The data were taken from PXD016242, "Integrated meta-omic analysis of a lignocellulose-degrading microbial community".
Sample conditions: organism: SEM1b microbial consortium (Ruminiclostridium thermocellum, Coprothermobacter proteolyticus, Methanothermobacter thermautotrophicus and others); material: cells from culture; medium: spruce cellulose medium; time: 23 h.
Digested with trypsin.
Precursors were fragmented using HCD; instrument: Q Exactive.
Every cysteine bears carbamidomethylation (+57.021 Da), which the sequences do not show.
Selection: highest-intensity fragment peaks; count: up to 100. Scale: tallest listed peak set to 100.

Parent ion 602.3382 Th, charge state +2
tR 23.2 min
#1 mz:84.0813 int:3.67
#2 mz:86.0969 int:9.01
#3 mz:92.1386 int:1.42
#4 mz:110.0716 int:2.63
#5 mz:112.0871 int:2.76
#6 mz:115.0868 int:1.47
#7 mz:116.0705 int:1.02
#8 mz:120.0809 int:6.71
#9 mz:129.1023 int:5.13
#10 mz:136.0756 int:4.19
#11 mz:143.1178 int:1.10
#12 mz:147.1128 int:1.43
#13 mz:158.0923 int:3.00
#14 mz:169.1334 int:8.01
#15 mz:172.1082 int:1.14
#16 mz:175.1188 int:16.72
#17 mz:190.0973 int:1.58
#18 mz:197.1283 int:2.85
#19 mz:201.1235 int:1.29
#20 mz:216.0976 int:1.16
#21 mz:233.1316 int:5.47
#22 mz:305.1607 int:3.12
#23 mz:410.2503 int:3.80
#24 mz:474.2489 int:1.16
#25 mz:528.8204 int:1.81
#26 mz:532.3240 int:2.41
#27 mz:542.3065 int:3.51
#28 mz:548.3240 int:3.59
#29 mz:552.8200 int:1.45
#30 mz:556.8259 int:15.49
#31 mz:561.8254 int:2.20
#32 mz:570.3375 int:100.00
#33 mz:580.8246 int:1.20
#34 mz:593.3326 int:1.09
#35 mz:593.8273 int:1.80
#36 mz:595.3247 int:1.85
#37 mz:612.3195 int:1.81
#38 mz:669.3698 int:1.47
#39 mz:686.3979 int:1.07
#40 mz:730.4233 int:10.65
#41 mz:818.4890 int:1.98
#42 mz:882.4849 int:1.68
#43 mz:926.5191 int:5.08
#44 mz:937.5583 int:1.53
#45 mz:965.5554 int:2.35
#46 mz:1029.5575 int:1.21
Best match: M[Oxidation]IGRPTPLFR
How sure: 99%
Not ruled out: nothing close
Mods: oxidation on M1
Intensity explained: 72%
Cleavages seen: 5 of 9
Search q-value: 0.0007
Protein: Tryptophan synthase beta chain 2 (trpB2, O27520)
Location: 73-82
Organism: Methanothermobacter thermautotrophicus
Order not fixed by the main ion series: I2-R4, P5-T6, P7-L8
What each peak is:
m/z 86.0969: L/I immonium
m/z 112.0871: R-NH3 immonium
m/z 120.0809: F immonium
m/z 158.0923: y1-NH3
m/z 175.1188: y1
m/z 197.1283: b2-CH4SO
m/z 233.1316: a2
m/z 305.1607: y2-NH3
m/z 410.2503: b4-CH4SO
m/z 474.2489: b4
m/z 528.8204: y9^2+
m/z 532.3240: y4
m/z 570.3375: prec-CH4SO^2+
m/z 593.3326: prec-H2O^2+
m/z 593.8273: prec-NH3^2+
m/z 730.4233: y6
m/z 818.4890: b8-CH4SO
m/z 882.4849: b8
m/z 926.5191: y8-NH3
m/z 965.5554: b9-CH4SO
m/z 1029.5575: b9